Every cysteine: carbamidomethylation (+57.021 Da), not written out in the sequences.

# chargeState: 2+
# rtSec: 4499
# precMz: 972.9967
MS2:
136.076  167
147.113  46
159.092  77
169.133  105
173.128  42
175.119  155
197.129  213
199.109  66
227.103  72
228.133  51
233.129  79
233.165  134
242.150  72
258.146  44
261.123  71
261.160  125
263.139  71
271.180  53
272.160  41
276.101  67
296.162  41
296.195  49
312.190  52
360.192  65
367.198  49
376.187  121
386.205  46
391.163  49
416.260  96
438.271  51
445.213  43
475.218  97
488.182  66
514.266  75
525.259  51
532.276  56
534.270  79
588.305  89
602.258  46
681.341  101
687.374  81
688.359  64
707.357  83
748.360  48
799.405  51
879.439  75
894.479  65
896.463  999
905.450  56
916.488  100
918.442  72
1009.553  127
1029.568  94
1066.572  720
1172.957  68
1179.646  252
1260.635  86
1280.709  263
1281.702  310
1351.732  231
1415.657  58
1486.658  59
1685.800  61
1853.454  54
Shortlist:
#1 FLDSMATLGIPAYGYGLR [almost certain, 99%]
Molecular formula: C90H137N21O25S
Calculated mass: 1943.9815 Da
Intensity explained: 56%
Bond coverage: 10 of 17
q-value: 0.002
Measured neutral mass: 1943.979 Da
Peak annotations: y8 896.463, y10 1066.572, y12 13C 1281.702, y12 1280.709, y11 1179.646, y13 1351.732, Imm-Y 136.076, y1 175.119, a2 233.165, y9 1009.553, b2 261.160, b3 376.187, b8 879.439, b9-H2O 918.442, y2-NH3 271.180, y7 799.405, internal SMAT 391.163, b4-H2O 445.213, internal TLG 272.160

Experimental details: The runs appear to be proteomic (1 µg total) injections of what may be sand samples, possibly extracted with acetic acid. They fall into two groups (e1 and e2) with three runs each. Proteins were digested with trypsin. Fragmentation method: HCD.